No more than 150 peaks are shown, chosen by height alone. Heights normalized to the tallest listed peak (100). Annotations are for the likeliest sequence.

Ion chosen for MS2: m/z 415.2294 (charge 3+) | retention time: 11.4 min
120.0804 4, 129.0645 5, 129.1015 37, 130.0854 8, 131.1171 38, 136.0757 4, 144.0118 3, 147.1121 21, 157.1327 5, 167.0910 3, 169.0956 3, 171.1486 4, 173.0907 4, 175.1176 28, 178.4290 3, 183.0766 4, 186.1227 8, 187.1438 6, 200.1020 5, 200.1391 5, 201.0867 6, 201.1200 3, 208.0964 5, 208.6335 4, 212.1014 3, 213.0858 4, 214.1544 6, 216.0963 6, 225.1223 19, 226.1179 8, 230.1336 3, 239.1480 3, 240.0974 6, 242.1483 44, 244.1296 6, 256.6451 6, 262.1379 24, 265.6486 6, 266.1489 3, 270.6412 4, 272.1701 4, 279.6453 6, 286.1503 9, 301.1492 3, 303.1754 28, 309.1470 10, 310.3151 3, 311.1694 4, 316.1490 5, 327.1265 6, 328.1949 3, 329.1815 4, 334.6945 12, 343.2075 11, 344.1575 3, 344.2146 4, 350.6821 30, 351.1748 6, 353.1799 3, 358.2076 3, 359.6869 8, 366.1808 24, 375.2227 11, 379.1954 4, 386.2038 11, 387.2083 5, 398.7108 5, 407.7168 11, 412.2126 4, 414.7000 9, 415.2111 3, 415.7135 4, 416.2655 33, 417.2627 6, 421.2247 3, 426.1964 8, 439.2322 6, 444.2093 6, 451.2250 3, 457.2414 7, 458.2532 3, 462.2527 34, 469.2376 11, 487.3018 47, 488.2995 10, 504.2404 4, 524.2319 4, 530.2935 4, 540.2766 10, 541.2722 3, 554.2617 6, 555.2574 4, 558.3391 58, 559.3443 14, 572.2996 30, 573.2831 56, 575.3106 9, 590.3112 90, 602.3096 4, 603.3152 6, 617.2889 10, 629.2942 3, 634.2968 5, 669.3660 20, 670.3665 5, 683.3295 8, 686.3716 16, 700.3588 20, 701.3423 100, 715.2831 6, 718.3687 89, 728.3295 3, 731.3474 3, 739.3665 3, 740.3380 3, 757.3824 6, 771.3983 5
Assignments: 175.1176 -> y1 +R, 303.1754 -> y2 +Q, 208.6335 -> y3++ +I, 487.3018 -> y4 +A, 558.3391 -> y5 +A, 186.1227 -> b2 +GK, 386.2038 -> b4 +AE, 244.1296 -> b5++ +T, 279.6453 -> b6++ +A, 757.3824 -> b8 +QA, 379.1954 -> b8++, 286.1503 -> y2-NH3, 669.3660 -> y6-NH3, 421.2247 -> y8-NH3++, 169.0956 -> b2-NH3, 239.1480 -> b3-H2O, 120.0804 -> b3-H2O++, 469.2376 -> b5-H2O, 540.2766 -> b6-H2O, 541.2722 -> b6-NH3, 270.6412 -> b6-H2O++, 739.3665 -> b8-H2O, 462.2527 -> b10-H2O++, 358.2076 -> a4, 301.1492 -> internal-TAQ, 311.1694 -> internal-KAE-H2O, 329.1815 -> internal-KAE, 387.2083 -> b4 iso1, 559.3443 -> y5 iso1, 670.3665 -> y6-NH3 iso1
Peptide: GKAETAQAAIQR 0.99
Mods: none
Formula: C51H90N18O18
Backbone bonds with an ion: 9 of 11
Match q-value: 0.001
Protein: Ubiquitin-like modifier-activating enzyme ATG7 (atg-7, G5EBK4)
Observed mass: 1242.666 Da

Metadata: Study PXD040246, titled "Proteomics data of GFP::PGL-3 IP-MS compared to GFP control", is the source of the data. Organism of origin: Caenorhabditis elegans. Digestion enzyme: trypsin. The instrument in this experiment was Orbitrap Exploris 480; ions were fragmented by HCD.